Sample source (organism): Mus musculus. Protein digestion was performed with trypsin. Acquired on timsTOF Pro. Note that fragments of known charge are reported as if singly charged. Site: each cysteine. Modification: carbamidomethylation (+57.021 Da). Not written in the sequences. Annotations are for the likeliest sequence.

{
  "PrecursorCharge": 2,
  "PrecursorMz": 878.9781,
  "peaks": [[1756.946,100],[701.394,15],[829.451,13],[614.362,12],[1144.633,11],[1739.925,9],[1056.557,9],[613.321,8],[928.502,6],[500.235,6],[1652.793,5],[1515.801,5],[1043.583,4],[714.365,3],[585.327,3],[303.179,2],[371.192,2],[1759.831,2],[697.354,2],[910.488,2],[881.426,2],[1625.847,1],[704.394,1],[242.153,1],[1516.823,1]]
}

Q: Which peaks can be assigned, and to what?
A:
y2 +QR 303.179
y5 +PTL 614.362
y6 +S 701.394
y7 +Q 829.451
y8 +K[+86.0368] 1043.583
y9 +T 1144.633
y12 +EEI 1515.801
b2 +LQ 242.153
b3 +E 371.192
b4 +E 500.235
b5 +I 613.321
b6 +T 714.365
b7 +K[+86.0368] 928.502
b8 +Q 1056.557
y13-H2O 1625.847
b7-H2O 910.488
a5 585.327
p 1756.946

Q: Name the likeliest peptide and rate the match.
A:
1) LQEEITK[+86.0368]QSPTLQR - 0.90

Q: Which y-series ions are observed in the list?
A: y2, y5, y6, y7, y8, y9 and y12.

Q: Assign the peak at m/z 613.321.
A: The peak at m/z 613.321 is assigned to b5, which represents the first 5 residues (LQEEI), charge 1+.

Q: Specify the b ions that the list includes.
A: b2, b3, b4, b5, b6, b7 and b8.

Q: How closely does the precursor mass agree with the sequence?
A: Error +2.8 ppm vs. calculated m/z 878.9756.